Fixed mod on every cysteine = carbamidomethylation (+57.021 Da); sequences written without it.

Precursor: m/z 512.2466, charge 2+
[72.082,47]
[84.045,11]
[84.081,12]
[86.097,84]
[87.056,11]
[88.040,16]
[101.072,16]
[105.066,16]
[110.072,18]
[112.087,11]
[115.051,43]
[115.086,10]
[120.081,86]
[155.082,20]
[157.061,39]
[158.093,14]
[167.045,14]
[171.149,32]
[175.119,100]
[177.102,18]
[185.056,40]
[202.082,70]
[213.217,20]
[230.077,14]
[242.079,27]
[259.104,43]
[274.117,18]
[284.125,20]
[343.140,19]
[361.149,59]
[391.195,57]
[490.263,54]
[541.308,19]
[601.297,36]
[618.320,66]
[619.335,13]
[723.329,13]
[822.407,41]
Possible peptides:
  SNGFQVSER [near certain]
Mods: none
Chemical formula: C42H66N14O16
Theoretical neutral mass: 1022.4781 Da
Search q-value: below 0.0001
Residues whose order the peaks leave open: S1-N2, S7-E8
Matched peaks: 72.082 V immonium, 84.045 E-H2O immonium, 87.056 N immonium, 101.072 Q immonium, 112.087 R-NH3 immonium, 120.081 F immonium, 158.093 y_1-NH3+, 175.119 y_1+, 185.056 b_2-NH3+, 202.082 b_2+, 242.079 b_3-NH3+, 259.104 b_3+, 391.195 y_3+, 490.263 y_4+, 601.297 y_5-NH3+, 618.320 y_5+, 822.407 y_7+

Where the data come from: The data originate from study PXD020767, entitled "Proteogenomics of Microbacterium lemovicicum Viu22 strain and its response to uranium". Sampled organism(s): Microbacterium sp. LEw-1055. Proteins separated by SDS-PAGE, bands sliced and digested with trypsin; peptides analysed by nanoLC-MS/MS on a Q Exactive HF with a 180-min gradient. Experimental condition: strain: Viu22. Enzyme used for proteolysis: trypsin. The instrument used was Q Exactive HF.